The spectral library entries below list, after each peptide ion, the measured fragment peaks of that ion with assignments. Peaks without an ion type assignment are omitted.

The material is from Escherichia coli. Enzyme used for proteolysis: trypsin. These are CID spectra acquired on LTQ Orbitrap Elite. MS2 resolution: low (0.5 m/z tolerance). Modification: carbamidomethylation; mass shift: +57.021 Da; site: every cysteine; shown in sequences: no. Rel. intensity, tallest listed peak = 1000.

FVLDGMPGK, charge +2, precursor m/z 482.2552
147.1 -> I=103 (y1);
204.2 -> I=91 (y2);
219.0 -> I=1000 (a2);
301.2 -> I=198 (y3);
360.4 -> I=140 (b3);
604.4 -> I=179 (y6);
717.5 -> I=898 (y7);
817.6 -> I=276 (b8)
P(correct): 98%

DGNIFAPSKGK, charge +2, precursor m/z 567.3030
186.0 -> I=103 (y2-H2O);
204.2 -> I=107 (y2);
259.1 -> I=69 (a3);
268.8 -> I=363 (b3-H2O);
285.0 -> I=72 (y6-H2O++);
286.9 -> I=840 (b3);
400.2 -> I=278 (b4);
509.8 -> I=99 (y10++);
516.0 -> I=150 (y5);
529.1 -> I=90 (b5-H2O);
547.3 -> I=95 (b5);
587.1 -> I=801 (y6);
717.2 -> I=85 (y7-NH3);
734.2 -> I=1000 (y7);
735.4 -> I=374 (y7 iso1)
P(correct): 99%

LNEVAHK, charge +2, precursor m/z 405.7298
128.9 -> I=184 (y1-H2O);
147.1 -> I=368 (y1);
200.1 -> I=105 (a2);
211.0 -> I=488 (b2-NH3);
228.0 -> I=1000 (b2);
266.1 -> I=163 (y2-H2O);
284.1 -> I=167 (y2);
355.1 -> I=521 (y3);
356.1 -> I=37 (y3 iso1);
357.3 -> I=500 (b3);
396.8 -> I=107 (precursor-H2O++);
454.2 -> I=593 (y4);
455.2 -> I=109 (y4 iso1);
583.2 -> I=942 (y5);
584.2 -> I=239 (y5 iso1);
664.4 -> I=142 (b6);
697.2 -> I=286 (y6)
P(correct): 99%

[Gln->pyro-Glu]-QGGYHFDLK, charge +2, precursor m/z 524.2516
242.2 -> I=158 (y2-H2O);
260.0 -> I=1000 (y2);
375.3 -> I=70 (y3);
504.3 -> I=26 (y4-H2O);
788.2 -> I=614 (b7);
789.2 -> I=202 (b7 iso1);
901.4 -> I=41 (b8)
P(correct): 98%